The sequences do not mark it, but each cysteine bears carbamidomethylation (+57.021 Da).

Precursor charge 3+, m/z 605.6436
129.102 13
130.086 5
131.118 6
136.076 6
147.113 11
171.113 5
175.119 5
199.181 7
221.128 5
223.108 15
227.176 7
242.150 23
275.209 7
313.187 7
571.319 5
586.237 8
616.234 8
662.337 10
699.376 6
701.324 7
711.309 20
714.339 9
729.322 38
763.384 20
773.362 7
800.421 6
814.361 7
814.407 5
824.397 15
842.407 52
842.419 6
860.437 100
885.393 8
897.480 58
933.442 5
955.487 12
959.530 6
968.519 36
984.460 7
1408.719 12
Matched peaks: y1-H2O at 129.102; y1-NH3 at 130.086; immonium Y at 136.076; y1 at 147.113; GL internal at 171.113; LI-CO internal at 199.181; LI internal at 227.176; y2 at 275.209; PTEEE internal at 586.237; b5 at 616.234; y5 at 662.337; a6 at 701.324; b6-H2O at 711.309; b6 at 729.322; y6 at 763.384; a7 at 814.407; b7-H2O at 824.397; b7 at 842.407; y7 at 860.437; b8 at 955.487
Peptide candidates:
1) EEYHGLILPTEEEKK | 99%
Modifications: none
Elemental formula: C81H127N19O28
Calculated monoisotopic mass: 1813.9098 Da
Error: -0.5 ppm
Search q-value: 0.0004
Source protein: Peptide transporter PTR2 (SMACR_07567, A0A8S8ZVS7)
Taxon: Sordaria macrospora
Residues whose order the peaks leave open: E1-G5

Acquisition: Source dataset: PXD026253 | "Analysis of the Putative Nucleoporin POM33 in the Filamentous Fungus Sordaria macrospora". Material from Sordaria macrospora was analysed. Sample details: material: mycelium; medium: biomalt maize medium (BMM), liquid; time: 3 days growth; extract: anti-TagRFP-T pulldown, in-gel tryptic digest. Digestion of the proteins employed trypsin. Instrument for these spectra: Q Exactive HF. These are deconvoluted peaks, so an ion of higher charge, the precursor included, can appear at its 1+ m/z.